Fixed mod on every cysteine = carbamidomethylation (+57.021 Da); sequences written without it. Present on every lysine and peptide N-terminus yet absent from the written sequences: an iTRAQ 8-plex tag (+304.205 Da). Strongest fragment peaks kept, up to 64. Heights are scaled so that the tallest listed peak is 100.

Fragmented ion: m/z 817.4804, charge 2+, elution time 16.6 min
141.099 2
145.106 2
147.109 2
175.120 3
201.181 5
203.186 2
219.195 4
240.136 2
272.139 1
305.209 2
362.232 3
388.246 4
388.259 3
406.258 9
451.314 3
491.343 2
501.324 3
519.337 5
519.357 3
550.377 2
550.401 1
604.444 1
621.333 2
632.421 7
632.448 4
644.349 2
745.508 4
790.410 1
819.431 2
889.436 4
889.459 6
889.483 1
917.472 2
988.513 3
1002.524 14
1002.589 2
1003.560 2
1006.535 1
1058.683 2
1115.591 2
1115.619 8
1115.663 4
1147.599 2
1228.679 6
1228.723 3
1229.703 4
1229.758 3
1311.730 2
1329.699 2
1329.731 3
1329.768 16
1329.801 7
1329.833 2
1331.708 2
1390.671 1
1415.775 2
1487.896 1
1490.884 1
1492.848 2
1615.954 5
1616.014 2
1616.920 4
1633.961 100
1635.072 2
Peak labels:
y1	175.120
y6	644.349
y9	889.459
y10	1002.524
y11	1115.619
y12	1228.723
b1	406.258
b2	519.337
b3	632.421
b4	745.508
y2-NH3	272.139
b2-H2O	501.324
b10-NH3	1229.703
a2	491.343
a3	604.444
precursor	1633.961
cleaved tag	305.209
Rank 1: TIILASSAGQVNR (confidence 0.99)
Modifications: only the fixed ones | Elemental formula: C63[13C]7H124N21[15N]O22 | Precursor error: -0.2 ppm | Intensity explained: 56% | Bonds covered: 6 of 12 | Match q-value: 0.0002 | From protein: L-ascorbate oxidase (Ahy_A08g037718, A0A445BRK8) | Species: Arachis hypogaea | Observed mass: 1632.946 Da | Stretches of unproven order: A5-S7, A8-N12

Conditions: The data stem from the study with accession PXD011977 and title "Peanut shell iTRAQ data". The sample originates from Arachis hypogaea. The sample: run type: fraction series; material: shell; extract: high-pH reversed-phase peptide fraction; itraq channels: mixed treatment conditions. Protein digestion was performed with trypsin. Instrument for these spectra: TripleTOF 5600.